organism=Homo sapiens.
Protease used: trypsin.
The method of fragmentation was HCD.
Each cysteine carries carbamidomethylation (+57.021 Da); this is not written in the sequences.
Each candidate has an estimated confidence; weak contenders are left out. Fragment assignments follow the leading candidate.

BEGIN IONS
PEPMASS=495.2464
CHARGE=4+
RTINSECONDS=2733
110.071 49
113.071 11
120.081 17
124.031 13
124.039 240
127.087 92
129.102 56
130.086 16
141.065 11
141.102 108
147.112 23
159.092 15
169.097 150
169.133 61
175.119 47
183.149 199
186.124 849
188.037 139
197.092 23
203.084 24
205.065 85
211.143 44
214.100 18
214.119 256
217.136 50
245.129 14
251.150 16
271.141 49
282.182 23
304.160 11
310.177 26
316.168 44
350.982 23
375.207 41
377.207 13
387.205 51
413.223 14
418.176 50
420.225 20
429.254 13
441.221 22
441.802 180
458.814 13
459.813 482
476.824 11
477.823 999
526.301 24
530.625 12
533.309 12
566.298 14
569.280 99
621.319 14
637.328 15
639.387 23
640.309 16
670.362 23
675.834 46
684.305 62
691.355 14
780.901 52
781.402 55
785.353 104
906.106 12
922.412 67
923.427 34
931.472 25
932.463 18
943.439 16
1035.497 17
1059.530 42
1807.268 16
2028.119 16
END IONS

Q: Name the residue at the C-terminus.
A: That is arginine (R).

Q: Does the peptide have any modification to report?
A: Modified: yes (oxidation on M4).

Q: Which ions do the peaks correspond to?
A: a2 (186.124); b2 (214.119); y7 (785.353); y5 (569.280); y8 (922.412); y6 (684.305); y14²⁺ iso1 (781.402); y14²⁺ (780.901); b4 (418.176); imm H (110.071); b3 (271.141); y1 (175.119); y12²⁺ (675.834); internal IAM (316.168); b2-NH3 (197.092); internal PIAMLL (639.387); internal PIA (282.182); y3 (441.221); y17²⁺ (932.463); y9 (1035.497); y11²⁺ (640.309); internal PIAM (413.223); internal IAML (429.254); y2 (304.160)

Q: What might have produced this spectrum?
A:
- NVGM(ox)PIAMLLHTDGAHER	0.99

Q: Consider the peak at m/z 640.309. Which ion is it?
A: The identity of the m/z 640.309 peak is y11²⁺: the last 11 residues (MLLHTDGAHER), charge 2+.

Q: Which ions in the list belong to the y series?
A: y1, y2, y3, y5, y6, y7, y8, y9, y11, y12, y14 and y17.

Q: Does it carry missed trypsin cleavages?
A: No site was missed.